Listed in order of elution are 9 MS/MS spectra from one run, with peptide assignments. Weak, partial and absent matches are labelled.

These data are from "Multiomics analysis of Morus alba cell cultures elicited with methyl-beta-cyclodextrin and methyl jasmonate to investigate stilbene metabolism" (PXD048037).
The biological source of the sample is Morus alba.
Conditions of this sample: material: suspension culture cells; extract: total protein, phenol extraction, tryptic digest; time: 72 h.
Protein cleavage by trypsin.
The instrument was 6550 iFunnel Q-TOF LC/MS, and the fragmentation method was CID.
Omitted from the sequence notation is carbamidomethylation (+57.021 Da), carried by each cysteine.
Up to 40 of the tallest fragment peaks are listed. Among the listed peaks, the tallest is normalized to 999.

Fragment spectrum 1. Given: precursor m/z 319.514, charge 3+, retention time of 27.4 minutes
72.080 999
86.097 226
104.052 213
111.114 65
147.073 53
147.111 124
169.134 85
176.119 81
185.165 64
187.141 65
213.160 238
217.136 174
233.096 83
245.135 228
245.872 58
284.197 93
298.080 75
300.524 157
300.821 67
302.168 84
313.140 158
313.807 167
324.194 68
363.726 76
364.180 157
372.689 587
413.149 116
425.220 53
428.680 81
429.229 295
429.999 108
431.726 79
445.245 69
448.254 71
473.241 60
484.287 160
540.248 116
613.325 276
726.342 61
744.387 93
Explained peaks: {"72.08": "immonium V", "372.69": "y6²⁺", "429.23": "y7²⁺", "613.33": "y5", "213.16": "b2", "86.10": "immonium L/I", "104.05": "immonium M", "484.29": "y4", "364.18": "y6-NH3²⁺", "147.11": "y1", "445.25": "a4", "185.17": "a2", "473.24": "b4"}
Assignment: VLMESIHK
Confidence in the match: 95%
Mods: none
Theoretical neutral mass: 955.5161 Da

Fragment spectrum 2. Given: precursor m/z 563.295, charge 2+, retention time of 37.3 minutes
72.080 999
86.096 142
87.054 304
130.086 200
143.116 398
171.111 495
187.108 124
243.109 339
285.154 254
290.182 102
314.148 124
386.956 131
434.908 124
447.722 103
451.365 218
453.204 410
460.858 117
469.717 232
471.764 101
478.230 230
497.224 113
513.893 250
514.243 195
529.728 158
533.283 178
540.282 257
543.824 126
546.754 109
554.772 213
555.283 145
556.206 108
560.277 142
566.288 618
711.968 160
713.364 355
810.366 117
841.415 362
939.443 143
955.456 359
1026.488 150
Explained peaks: {"72.08": "immonium V", "566.29": "y4", "171.11": "b2", "453.20": "y3", "143.12": "a2", "841.42": "y6", "955.46": "y7", "713.36": "y5", "243.11": "internal NQ", "87.05": "immonium N", "285.15": "b3", "469.72": "y7-NH3²⁺", "478.23": "y7²⁺", "554.77": "precursor-NH3²⁺", "1026.49": "y8", "560.28": "b5", "86.10": "immonium L/I"}
Assignment: VANQFIYDR
Confidence in the match: 90%
Mods: none
Theoretical neutral mass: 1124.5615 Da
Source protein: mitochondrial processing peptidase (L484_021009, W9QID6)

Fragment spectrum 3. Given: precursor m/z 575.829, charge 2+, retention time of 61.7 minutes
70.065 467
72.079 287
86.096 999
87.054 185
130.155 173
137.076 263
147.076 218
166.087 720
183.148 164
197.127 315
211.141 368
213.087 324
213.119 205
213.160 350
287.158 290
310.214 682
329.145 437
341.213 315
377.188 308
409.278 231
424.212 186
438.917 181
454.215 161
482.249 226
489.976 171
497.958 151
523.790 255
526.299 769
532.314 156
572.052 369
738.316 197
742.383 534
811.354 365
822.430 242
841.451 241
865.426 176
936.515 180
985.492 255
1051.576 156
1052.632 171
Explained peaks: {"86.10": "immonium L/I", "526.30": "y9²⁺", "310.21": "b3", "742.38": "y6", "70.07": "immonium P", "197.13": "b2", "72.08": "immonium V", "841.45": "y7", "409.28": "b4", "1051.58": "y9"}
Assignment: VPLVAAYVYR
Confidence in the match: 85%
Mods: none
Theoretical neutral mass: 1149.6546 Da
Source protein: Citrate synthase (L484_016835, W9QEE8)

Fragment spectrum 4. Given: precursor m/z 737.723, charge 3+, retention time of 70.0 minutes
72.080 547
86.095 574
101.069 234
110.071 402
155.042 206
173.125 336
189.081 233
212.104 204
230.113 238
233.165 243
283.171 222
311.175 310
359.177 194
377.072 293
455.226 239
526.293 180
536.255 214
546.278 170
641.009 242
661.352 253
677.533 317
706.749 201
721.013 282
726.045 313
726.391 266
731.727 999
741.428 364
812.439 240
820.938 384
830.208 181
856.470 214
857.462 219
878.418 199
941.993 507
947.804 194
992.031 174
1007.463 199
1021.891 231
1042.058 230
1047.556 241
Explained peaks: {"731.73": "precursor-H2O³⁺", "86.10": "immonium L/I", "72.08": "immonium V", "941.99": "y19²⁺", "110.07": "immonium H", "820.94": "y16²⁺", "311.18": "b3-H2O", "661.35": "y20³⁺", "812.44": "y16-NH3²⁺", "230.11": "b2", "101.07": "a1", "1042.06": "y21²⁺", "856.47": "y17²⁺", "212.10": "b2-H2O"}
Assignment: QTVGNACGTIGLLHAVGNITSK
Confidence in the match: 60%

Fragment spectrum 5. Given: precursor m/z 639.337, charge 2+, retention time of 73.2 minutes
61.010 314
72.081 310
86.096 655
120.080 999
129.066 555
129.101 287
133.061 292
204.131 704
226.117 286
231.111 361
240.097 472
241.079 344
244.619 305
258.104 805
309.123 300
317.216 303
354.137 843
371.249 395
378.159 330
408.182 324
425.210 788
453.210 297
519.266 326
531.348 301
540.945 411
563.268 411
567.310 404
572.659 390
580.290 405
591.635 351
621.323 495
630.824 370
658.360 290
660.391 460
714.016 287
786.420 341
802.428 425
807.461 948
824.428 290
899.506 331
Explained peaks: {"120.08": "immonium F", "807.46": "y7", "354.14": "b3-H2O", "258.10": "b2", "204.13": "y2", "86.10": "immonium L/I", "240.10": "b2-H2O", "660.39": "y6", "630.82": "precursor-NH3²⁺", "241.08": "b2-NH3", "72.08": "immonium V", "317.22": "y3", "531.35": "y5", "453.21": "b4-H2O", "129.10": "y1-H2O"}
Assignment: EQNVFETLIGK
Confidence in the match: 90%
Mods: none
Theoretical neutral mass: 1276.6663 Da
Source protein: T-complex protein 1 subunit epsilon (L484_027635, W9RKH7)

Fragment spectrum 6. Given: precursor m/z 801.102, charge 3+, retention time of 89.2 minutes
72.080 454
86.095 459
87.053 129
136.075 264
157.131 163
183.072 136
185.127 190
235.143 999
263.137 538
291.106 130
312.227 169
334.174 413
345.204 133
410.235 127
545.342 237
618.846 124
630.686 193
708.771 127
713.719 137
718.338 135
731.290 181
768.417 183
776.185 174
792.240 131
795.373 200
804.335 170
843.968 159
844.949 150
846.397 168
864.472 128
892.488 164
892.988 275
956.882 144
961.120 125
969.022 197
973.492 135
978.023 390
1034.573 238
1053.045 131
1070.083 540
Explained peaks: {"235.14": "a2", "1070.08": "y21²⁺", "263.14": "b2", "86.10": "immonium L/I", "72.08": "immonium V", "334.17": "b3", "978.02": "y19²⁺", "892.99": "y17²⁺ M+1", "136.08": "immonium Y", "1034.57": "y20²⁺", "545.34": "y5", "969.02": "y19-H2O²⁺", "185.13": "internal AI", "892.49": "y17²⁺", "843.97": "y16²⁺", "618.85": "y12-H2O²⁺"}
Assignment: VYAIGNPFGLDHTLTTGVISGLR
Confidence in the match: 90%
Mods: none
Theoretical neutral mass: 2400.2801 Da
Source protein: Protease Do-like 1 (L484_020508, W9SPU6)

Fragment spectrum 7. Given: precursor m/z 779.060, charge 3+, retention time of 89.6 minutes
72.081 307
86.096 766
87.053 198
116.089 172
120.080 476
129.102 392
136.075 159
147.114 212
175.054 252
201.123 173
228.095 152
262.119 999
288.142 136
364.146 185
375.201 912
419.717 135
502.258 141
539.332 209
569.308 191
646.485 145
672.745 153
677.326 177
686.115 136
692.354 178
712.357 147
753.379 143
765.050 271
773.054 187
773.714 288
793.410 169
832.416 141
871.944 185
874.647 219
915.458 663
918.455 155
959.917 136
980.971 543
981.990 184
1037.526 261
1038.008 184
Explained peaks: {"262.12": "b2", "375.20": "b3", "86.10": "immonium L/I", "915.46": "y18²⁺", "980.97": "y19²⁺", "120.08": "immonium F", "129.10": "y1-H2O", "1037.53": "y20²⁺", "147.11": "y1", "773.05": "precursor-H2O³⁺", "871.94": "y17²⁺", "201.12": "internal IS"}
Assignment: FNIMSGTSMSCPHISGLAALLK
Confidence in the match: 60%

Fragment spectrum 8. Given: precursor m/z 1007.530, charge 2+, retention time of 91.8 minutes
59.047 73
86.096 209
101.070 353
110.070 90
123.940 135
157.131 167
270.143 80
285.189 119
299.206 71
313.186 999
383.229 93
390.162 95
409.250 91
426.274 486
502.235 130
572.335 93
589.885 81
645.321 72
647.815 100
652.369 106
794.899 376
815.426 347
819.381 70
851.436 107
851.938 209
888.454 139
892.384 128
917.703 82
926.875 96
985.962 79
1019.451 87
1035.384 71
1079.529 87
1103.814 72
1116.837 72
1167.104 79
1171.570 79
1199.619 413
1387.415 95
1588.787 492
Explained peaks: {"313.19": "b3", "1588.79": "y14", "426.27": "b4", "1199.62": "y11", "794.90": "y14²⁺", "101.07": "immonium Q", "815.43": "b7", "86.10": "immonium L/I", "851.94": "y15²⁺ M+1", "157.13": "a2", "285.19": "a3", "851.44": "y15²⁺", "652.37": "b6", "409.25": "b4-NH3"}
Assignment: ALQLPEYPDAAELESVLR
Confidence in the match: 60%

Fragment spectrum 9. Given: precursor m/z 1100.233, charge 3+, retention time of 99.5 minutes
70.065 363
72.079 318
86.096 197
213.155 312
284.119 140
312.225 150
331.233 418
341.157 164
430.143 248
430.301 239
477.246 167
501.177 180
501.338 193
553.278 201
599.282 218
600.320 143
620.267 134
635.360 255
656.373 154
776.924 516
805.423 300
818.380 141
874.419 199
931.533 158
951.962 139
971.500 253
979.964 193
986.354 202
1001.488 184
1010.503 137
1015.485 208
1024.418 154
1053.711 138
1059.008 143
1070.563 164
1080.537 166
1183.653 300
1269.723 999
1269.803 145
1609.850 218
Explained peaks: {"1269.72": "y12", "776.92": "y15²⁺", "331.23": "y3", "70.07": "immonium P", "72.08": "immonium V", "1183.65": "b11", "805.42": "y16²⁺", "635.36": "y12²⁺", "971.50": "b9", "430.30": "y4", "599.28": "internal PEIMQ", "1609.85": "y16", "1015.49": "b20²⁺", "86.10": "immonium L/I", "501.34": "y5", "979.96": "b19²⁺", "477.25": "b9-H2O²⁺", "1070.56": "b10", "656.37": "b13²⁺", "312.23": "b3"}
Assignment: LVVDAETDKVLGASMCGPDAPEIMQGIAVALK
Confidence in the match: 90%
Mods: only the fixed ones
Theoretical neutral mass: 3297.6659 Da